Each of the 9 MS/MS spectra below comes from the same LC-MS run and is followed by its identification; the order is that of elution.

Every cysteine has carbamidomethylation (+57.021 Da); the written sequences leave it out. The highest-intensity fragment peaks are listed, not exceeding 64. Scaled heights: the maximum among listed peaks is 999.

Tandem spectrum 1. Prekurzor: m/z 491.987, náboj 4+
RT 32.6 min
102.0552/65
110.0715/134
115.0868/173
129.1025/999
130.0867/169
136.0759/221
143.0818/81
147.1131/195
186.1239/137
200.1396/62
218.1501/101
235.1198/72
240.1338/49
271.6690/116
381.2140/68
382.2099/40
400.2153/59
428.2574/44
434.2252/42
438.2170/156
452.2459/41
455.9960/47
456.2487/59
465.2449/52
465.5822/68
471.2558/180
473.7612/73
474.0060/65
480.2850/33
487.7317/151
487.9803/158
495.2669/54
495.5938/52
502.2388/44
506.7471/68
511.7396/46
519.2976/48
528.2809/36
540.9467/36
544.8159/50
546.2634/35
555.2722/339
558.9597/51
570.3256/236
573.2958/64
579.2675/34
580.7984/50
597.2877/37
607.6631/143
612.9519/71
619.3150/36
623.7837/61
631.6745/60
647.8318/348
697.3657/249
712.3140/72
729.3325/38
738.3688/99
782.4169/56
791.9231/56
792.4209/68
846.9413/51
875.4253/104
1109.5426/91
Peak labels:
102.0552 E immonium
129.1025 y1-18
130.0867 y1-17
136.0759 Y immonium
147.1131 y1
434.2252 y4
487.7317 precursor-17^4
487.9803 precursor-17^4 M+1
502.2388 y8^2
579.2675 y15^3
597.2877 y5
612.9519 y16^3
623.7837 y11^2
712.3140 y6
Suggested sequence: KTTMEKGGEYKDYSAEK
Probability correct: 0.98
Other contenders: -
Matched intensity: 34%; Backbone bonds with an ion: 8 of 16; Observed mass: 1963.919 Da; Order not shown by the fragments: T3-K6, G7-E9, Y10-K11, S14-E16
Looks chimeric with: AAKEAVVGKPHHEEVYAK/4 at m/z 491.52, with b2 143.0818, y2 218.1501, y3 381.2140, b5 471.2558, y4 480.2850, b6 570.3256, y6 738.3688, y7 875.4253, y9 1109.5426

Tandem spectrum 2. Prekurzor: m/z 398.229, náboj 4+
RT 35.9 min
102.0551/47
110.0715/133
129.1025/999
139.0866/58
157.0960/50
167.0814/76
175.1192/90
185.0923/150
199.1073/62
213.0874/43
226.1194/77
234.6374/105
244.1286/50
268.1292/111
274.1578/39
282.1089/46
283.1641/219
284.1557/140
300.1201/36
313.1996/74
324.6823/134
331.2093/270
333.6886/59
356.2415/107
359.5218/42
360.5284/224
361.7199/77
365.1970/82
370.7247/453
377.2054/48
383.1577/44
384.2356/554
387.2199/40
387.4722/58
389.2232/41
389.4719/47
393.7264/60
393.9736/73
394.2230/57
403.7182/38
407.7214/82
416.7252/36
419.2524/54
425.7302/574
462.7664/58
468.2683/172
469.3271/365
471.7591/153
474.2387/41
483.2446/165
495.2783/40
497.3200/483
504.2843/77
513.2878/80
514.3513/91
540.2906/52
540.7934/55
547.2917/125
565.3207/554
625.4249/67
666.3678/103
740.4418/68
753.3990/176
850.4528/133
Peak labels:
110.0715 H immonium
129.1025 internal-GV-28
157.0960 internal-GV
167.0814 internal-PS-18
175.1192 y1
185.0923 internal-PS
199.1073 internal-TP
213.0874 internal-DP
234.6374 y4^2
244.1286 internal-KD
282.1089 internal-DPS-18
283.1641 y5^2
284.1557 y8^3
300.1201 internal-DPS
313.1996 b3
324.6823 y6-18^2
331.2093 y3
333.6886 y6^2
356.2415 a4
361.7199 b7-18^2
365.1970 y10^3
370.7247 b7^2
377.2054 y7^2
384.2356 b4
393.7264 precursor-18^4
393.9736 precursor-17^4
394.2230 precursor-17^4 M+1
416.7252 y8-18^2
419.2524 b8^2
425.7302 y8^2
462.7664 b9^2
468.2683 y4
469.3271 a5
474.2387 y9-18^2
483.2446 y9^2
497.3200 b5
504.2843 b10-18^2
513.2878 b10^2
547.2917 y10^2
565.3207 y5
666.3678 y6
740.4418 b7
753.3990 y7
850.4528 y8
Suggested sequence: RGVAIKDPSTPHGVR
Probability correct: 0.99
Other contenders: -
Matched intensity: 84%; Backbone bonds with an ion: 11 of 14; Observed mass: 1588.887 Da; Order not shown by the fragments: R1-V3, G13-V14

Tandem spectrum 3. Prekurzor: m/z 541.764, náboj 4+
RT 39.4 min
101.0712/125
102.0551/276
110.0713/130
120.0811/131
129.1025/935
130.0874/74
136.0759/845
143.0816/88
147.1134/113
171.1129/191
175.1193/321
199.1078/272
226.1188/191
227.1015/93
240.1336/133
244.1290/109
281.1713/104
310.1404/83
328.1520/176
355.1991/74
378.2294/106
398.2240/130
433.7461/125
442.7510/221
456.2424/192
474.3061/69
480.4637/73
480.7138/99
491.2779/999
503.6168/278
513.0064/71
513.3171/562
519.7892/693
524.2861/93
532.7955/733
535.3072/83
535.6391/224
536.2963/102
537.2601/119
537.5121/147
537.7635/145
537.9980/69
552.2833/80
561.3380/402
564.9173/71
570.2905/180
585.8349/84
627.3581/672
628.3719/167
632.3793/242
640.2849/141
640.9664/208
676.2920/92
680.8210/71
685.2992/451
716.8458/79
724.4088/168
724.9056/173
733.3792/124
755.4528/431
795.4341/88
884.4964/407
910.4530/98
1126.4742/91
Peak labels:
101.0712 Q immonium
102.0551 E immonium
129.1025 y1-18
130.0874 y1-17
136.0759 Y immonium
147.1134 y1
226.1188 b2-18
227.1015 b2-17
244.1290 b2
281.1713 y5^2
328.1520 b3-17
398.2240 y7^2
474.3061 y4
513.0064 y18^4
537.2601 precursor-18^4
537.5121 precursor-17^4
537.7635 precursor-17^4 M+1
561.3380 y5
632.3793 y6
640.9664 y17^3
676.2920 b12-18^2
680.8210 y12^2
685.2992 b12^2
795.4341 y7
910.4530 y8
Suggested sequence: DKTMEKAGEYTDYASQKAK
Probability correct: 0.90
Other contenders: -
Matched intensity: 38%; Backbone bonds with an ion: 9 of 18; Observed mass: 2163.027 Da; Order not shown by the fragments: T3-A7, G8-T11, Q16-A18

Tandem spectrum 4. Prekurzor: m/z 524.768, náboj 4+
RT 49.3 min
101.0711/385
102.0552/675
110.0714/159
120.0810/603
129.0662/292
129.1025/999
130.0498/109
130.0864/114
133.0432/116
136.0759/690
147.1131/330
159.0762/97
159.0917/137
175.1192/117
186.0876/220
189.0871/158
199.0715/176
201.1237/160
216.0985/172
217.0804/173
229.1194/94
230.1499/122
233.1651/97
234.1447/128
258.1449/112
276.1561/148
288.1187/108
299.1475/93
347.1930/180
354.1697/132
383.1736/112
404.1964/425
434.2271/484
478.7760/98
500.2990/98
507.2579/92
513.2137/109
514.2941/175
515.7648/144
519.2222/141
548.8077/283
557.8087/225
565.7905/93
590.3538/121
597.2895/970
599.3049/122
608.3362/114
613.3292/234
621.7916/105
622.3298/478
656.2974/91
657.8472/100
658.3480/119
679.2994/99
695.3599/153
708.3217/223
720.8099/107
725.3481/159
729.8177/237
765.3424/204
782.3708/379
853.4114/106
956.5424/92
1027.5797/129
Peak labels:
101.0711 Q immonium
102.0552 E immonium
129.0662 internal-AG
129.1025 y1-18
130.0864 y1-17
136.0759 Y immonium
147.1131 y1
159.0762 internal-AS
186.0876 internal-GQ
189.0871 internal-SE-28
199.0715 internal-SE-18
201.1237 internal-DI-28
217.0804 internal-SE
229.1194 internal-DI
230.1499 b2
258.1449 y2-18
276.1561 y2
288.1187 internal-ASE
299.1475 y5^2
347.1930 y3
354.1697 y6-18^2
383.1736 y7-17^2
434.2271 y4
478.7760 b8^2
514.2941 b9^2
548.8077 b10-18^2
557.8087 b10^2
597.2895 y5
613.3292 b11-18^2
622.3298 b11^2
657.8472 b12^2
658.3480 b12^2 M+1
708.3217 y6-17
725.3481 y6
765.3424 y7-17
782.3708 y7
853.4114 y8
956.5424 b8
1027.5797 b9
Suggested sequence: TKEKLQDIASEAGQYSAEK
Probability correct: 0.99
Other contenders: -
Matched intensity: 72%; Backbone bonds with an ion: 12 of 18; Observed mass: 2095.043 Da; Order not shown by the fragments: T1-K2, E3-I8

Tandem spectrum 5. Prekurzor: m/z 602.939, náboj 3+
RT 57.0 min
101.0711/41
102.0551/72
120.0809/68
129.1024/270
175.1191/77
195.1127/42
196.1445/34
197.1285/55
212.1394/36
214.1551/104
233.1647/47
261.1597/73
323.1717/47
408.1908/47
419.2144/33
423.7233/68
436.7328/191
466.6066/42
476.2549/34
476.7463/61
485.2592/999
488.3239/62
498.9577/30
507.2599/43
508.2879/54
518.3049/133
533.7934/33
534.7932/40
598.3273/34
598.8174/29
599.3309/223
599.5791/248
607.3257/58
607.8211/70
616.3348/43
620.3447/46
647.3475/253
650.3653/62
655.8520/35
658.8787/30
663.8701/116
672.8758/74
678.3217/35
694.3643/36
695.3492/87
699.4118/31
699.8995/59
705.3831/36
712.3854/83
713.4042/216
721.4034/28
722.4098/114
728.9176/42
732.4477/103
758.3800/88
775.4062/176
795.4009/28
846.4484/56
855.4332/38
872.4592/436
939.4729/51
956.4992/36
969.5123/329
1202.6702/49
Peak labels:
102.0551 a1
129.1024 y1-18
408.1908 y3
423.7233 y7^2
507.2599 y4
620.3447 y5
Suggested sequence: ETEVEEEDPELVTCK
Probability correct: 0.90
Other contenders: -
Matched intensity: 9%; Backbone bonds with an ion: 4 of 14; Observed mass: 1805.795 Da; Order not shown by the fragments: E1-D8, P9-E10, T13-K15
Looks chimeric with: QIKNNNPFKFLVPPQESQKR/4 at m/z 603.83, with y1 175.1191, y4 518.3049, b5 598.3273, y5 647.3475, y6 775.4062, y7 872.4592, b8 956.4992, y8 969.5123

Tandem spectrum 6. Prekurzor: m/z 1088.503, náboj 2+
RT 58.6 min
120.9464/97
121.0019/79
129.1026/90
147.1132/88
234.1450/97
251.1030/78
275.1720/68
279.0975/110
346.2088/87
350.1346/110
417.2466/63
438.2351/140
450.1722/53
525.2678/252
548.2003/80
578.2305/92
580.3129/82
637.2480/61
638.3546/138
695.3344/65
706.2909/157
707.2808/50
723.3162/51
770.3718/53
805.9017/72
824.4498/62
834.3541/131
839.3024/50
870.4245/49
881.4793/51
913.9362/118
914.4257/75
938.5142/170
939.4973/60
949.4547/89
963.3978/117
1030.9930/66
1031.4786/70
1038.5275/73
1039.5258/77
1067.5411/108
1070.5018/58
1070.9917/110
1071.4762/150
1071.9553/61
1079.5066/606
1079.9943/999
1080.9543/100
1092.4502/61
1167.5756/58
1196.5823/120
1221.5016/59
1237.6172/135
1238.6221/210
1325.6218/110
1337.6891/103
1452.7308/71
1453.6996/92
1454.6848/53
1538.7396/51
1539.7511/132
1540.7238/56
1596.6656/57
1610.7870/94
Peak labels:
129.1026 y1-18
147.1132 y1
251.1030 a2
275.1720 y2
279.0975 b2
346.2088 y3
350.1346 b3
417.2466 y4
548.2003 b5-18
580.3129 y5
637.2480 b6
695.3344 y6
839.3024 b8
1038.5275 y9
1039.5258 y9 M+1
1237.6172 y11
1238.6221 y11 M+1
1538.7396 y14
1539.7511 y14 M+1
Suggested sequence: DYASEASDVAQNTKDYAAQK at M+1
Probability correct: 0.90
Other contenders: -
Matched intensity: 24%; Backbone bonds with an ion: 12 of 19; Observed mass: 2174.991 Da (M+1 peak); Order not shown by the fragments: D1-Y2, S4-A6, S7-D8, A10-Q11, N12-K14

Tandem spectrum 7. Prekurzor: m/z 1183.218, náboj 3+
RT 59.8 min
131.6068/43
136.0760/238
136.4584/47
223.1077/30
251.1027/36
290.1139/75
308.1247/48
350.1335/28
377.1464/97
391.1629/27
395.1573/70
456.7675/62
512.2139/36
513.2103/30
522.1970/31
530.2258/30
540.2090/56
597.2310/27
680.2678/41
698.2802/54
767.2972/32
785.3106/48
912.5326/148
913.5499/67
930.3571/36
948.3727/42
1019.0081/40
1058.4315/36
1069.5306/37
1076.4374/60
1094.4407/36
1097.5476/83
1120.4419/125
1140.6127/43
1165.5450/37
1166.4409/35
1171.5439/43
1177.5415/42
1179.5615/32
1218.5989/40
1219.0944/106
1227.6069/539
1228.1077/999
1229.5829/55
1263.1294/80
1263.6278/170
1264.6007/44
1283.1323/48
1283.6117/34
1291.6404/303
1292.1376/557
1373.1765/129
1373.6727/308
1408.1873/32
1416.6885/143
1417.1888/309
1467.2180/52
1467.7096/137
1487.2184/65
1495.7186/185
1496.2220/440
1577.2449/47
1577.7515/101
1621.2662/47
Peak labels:
136.0760 Y immonium
223.1077 internal-SY-28
251.1027 internal-SY
290.1139 b3-18
308.1247 b3
377.1464 b4-18
395.1573 b4
456.7675 y8^2
540.2090 b5-18
597.2310 b6-18
698.2802 b7-18
785.3106 b8-18
912.5326 y8
948.3727 b9-18
1076.4374 b11-18
1094.4407 b11
1097.5476 y20^2
1140.6127 y10
1177.5415 precursor-17^3
1218.5989 y22-18^2
1219.0944 y22-17^2
1227.6069 y22^2
1228.1077 y22^2 M+1
1263.1294 y23^2
1263.6278 y23^2 M+1
1283.1323 y24-17^2
1291.6404 y24^2
1292.1376 y24^2 M+1
1373.1765 y25^2
1373.6727 y25^2 M+1
1408.1873 y26-17^2
1416.6885 y26^2
1417.1888 y26^2 M+1
1467.2180 y27^2
1467.7096 y27^2 M+1
1487.2184 y28-17^2
1495.7186 y28^2
1496.2220 y28^2 M+1
1577.2449 y29^2
1577.7515 y29^2 M+1
Suggested sequence: GSYSYGTSYGAPYGTTYETNSSINNPPSRQTVK
Probability correct: 0.90
Other contenders: -
Matched intensity: 86%; Backbone bonds with an ion: 12 of 32; Observed mass: 3546.632 Da; Order not shown by the fragments: G1-Y3, P12-Y13, G14-I23, P26-K33

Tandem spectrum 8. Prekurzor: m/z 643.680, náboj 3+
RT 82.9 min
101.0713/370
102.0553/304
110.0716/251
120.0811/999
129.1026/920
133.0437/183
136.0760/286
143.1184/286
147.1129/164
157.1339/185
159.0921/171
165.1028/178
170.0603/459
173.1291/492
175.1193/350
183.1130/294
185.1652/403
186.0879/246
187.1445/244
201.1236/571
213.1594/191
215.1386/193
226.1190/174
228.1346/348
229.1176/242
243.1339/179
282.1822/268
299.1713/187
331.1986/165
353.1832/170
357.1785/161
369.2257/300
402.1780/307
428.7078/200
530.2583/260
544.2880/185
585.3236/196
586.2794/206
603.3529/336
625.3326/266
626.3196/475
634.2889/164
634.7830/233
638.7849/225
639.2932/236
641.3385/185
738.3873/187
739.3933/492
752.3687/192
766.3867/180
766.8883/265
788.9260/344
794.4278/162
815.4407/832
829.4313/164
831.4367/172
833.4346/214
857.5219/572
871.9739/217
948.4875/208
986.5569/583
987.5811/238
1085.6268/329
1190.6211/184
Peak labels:
101.0713 Q immonium
102.0553 E immonium
175.1193 y1
353.1832 b4
369.2257 y3
739.3933 y12^2
788.9260 y13^2
815.4407 y14-18^2
829.4313 b15^2
1190.6211 b11
Suggested sequence: [-17.0265]-QLGAVERPLDQLQEPPR
Probability correct: 0.90
Other contenders: -
Matched intensity: 19%; Backbone bonds with an ion: 6 of 16; Observed mass: 1928.018 Da; Order not shown by the fragments: Q1-A4, E6-Q11, L12-E14

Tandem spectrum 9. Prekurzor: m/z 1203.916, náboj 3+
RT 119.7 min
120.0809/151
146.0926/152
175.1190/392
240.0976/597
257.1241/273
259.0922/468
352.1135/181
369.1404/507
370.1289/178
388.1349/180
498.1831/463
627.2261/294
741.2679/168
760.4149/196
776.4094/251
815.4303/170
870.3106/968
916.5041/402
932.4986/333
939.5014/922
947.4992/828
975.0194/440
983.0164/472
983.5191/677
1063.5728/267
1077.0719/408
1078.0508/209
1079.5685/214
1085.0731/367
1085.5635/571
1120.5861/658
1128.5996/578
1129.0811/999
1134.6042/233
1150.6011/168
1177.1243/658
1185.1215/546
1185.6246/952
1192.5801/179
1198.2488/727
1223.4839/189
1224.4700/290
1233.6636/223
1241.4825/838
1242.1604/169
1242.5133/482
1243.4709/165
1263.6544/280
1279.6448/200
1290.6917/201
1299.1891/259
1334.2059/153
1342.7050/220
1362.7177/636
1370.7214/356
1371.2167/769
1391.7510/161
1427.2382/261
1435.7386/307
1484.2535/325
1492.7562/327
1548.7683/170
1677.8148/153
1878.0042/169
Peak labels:
120.0809 F immonium
175.1190 y1
240.0976 b2
259.0922 internal-EE
352.1135 b3-17
369.1404 b3
388.1349 internal-EEE
498.1831 b4
627.2261 b5
741.2679 b6
776.4094 y6
870.3106 b7
932.4986 y8
947.4992 y16^2
983.0164 y17^2
983.5191 y17^2 M+1
1079.5685 y9
1150.6011 y10
1185.1215 y21^2
1185.6246 y21^2 M+1
1223.4839 b11-18
1224.4700 b11-17
1241.4825 b11
1279.6448 y11
1370.7214 y25^2
1371.2167 y25^2 M+1
Suggested sequence: [-17.0265]-QQEEENEGSNILSGFAPEFLKEAFGVNM[+15.9949]QIVR
Probability correct: 0.98
Other contenders: -
Matched intensity: 46%; Backbone bonds with an ion: 15 of 31; Observed mass: 3608.726 Da; Order not shown by the fragments: Q1-Q2, G8-I11, L12-F15, P17-K21, G25-V26, N27-V31

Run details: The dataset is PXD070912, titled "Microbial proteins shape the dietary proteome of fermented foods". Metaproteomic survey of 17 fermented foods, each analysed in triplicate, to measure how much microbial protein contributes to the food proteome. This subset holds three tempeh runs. Experimental condition: material: tempeh; extract: SDS lysate, S-Trap tryptic peptides. Digest: trypsin. Instrument: Orbitrap Exploris 480 (fragmentation by HCD).